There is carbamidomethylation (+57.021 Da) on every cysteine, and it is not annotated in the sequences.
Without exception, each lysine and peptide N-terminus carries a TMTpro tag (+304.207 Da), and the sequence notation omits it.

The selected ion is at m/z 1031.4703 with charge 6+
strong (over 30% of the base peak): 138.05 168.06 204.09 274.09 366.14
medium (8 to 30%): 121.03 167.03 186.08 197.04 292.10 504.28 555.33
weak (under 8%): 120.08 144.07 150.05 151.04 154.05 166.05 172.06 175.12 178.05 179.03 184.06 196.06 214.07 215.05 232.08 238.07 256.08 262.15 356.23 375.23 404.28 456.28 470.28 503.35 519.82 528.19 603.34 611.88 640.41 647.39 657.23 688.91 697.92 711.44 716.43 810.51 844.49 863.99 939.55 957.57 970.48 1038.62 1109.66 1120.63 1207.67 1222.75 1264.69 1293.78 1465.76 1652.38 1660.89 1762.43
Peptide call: VVHAVEVALATFNAESN[Glycan:HexNAc5Hex6NeuAc3]GSYLQLVEISR with an M+2 precursor (90%)
Modified residues: an N-glycan of composition HexNAc5Hex6NeuAc3 on N17
Elemental formula: C251[13C]7H415N45[15N]2O125
Calculated mass: 6180.7738 Da
Explained intensity: 86%
Bond coverage: 24 of 27
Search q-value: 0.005
Protein match: Alpha-2-HS-glycoprotein (AHSG, P12763)
Protein's organism: Bos taurus
Neutral mass: 6182.778 Da (M+2 peak)
Residues the ladder does not order: F12-A14, S16-N17
Labelled peaks: 138.05 -> oxonium HexNAc fragment, 204.09 -> oxonium HexNAc, 274.09 -> oxonium NeuAc-H2O, 366.14 -> oxonium HexHexNAc, 168.06 -> oxonium HexNAc-2H2O, 292.10 -> oxonium NeuAc, 186.08 -> oxonium HexNAc-H2O, 555.33 -> b8++, 504.28 -> y4, 144.07 -> oxonium HexNAc fragment, 688.91 -> b11-H2O++, 1762.43 -> Y1++, 716.43 -> y6, 657.23 -> oxonium HexHexNAcNeuAc, 611.88 -> b9++, 519.82 -> b7++, 470.28 -> b6++, 810.51 -> b5, 844.49 -> y7, 603.34 -> y5, 1293.78 -> b10, 1222.75 -> b9, 262.15 -> y2, 1660.89 -> Y0++, 1264.69 -> y11, 1109.66 -> b8, 647.39 -> b10++, 1038.62 -> b7, 939.55 -> b6, 503.35 -> b2, 711.44 -> b4, 957.57 -> y8, 528.19 -> oxonium Hex2HexNAc, 640.41 -> b3, 375.23 -> y3, 175.12 -> y1, 863.99 -> b14++, 120.08 -> imm(F), 356.23 -> b4++, 1120.63 -> y9, 697.92 -> b11++, 1465.76 -> y13, 404.28 -> b1, 1207.67 -> y10

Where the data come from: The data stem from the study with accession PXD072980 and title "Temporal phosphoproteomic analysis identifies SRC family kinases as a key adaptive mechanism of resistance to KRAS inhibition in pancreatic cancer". The sample is from Homo sapiens. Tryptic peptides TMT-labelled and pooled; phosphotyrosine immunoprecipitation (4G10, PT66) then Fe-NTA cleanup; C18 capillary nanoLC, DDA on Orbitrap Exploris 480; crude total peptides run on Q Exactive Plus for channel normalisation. The digesting enzyme was trypsin. Spectra from Orbitrap Exploris 480, fragmentation method HCD.